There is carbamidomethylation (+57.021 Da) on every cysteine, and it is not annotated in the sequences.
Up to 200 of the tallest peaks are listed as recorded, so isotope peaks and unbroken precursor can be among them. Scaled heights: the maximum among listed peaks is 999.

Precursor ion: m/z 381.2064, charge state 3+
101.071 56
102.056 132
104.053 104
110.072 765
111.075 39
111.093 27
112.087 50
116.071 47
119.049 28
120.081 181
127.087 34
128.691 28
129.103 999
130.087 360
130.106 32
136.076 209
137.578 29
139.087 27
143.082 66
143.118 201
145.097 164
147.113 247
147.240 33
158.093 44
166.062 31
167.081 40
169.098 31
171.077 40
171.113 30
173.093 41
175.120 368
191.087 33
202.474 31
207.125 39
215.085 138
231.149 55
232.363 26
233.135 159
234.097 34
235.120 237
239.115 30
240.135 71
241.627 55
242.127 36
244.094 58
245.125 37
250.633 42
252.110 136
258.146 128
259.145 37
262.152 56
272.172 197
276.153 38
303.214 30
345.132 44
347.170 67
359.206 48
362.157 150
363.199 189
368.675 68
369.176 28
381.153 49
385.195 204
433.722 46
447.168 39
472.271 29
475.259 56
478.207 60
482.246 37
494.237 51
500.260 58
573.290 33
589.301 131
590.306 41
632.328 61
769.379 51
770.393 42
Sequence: KFPHNEIEK (high)
Chemical formula: C52H80N14O15; Calculated mass: 1140.5928 Da; Error: +4.0 ppm; Explained intensity: 46%; Cleavages seen: 4 of 8; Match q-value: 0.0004; Source protein: Acyl-CoA desaturase (NCU05259, Q7S8C6); Position in protein: 316-324; Species: Neurospora crassa; Observed mass: 1140.597 Da
Peaks accounted for:
imm E	102.056
imm H	110.072
imm H 13C	111.075
imm F	120.081
y(1)-H2O	129.103
y(1)-NH3	130.087
y(1)-H2O 13C	130.106
y(1)	147.113
y(2)-H2O	258.146
b(2)-NH3	259.145
y(2)	276.153
b(6)-NH3²⁺	368.675
b(6)-NH3²⁺ 13C	369.176
int. HNE	381.153
y(6)²⁺	385.195
b(7)²⁺	433.722
int. HNEI	494.237
y(4)-H2O	500.260
y(5)	632.328
y(6)	769.379

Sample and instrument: Sample origin: Neurospora crassa. The sample: strain: FGSC 2489; genotype: wild type; medium: Vogel's salts, pre-grown on 2% sucrose; treatment: cellobiose; dose: 0.5%; time: 2 minute. The peptides result from digestion with trypsin. Spectrometer: Q Exactive.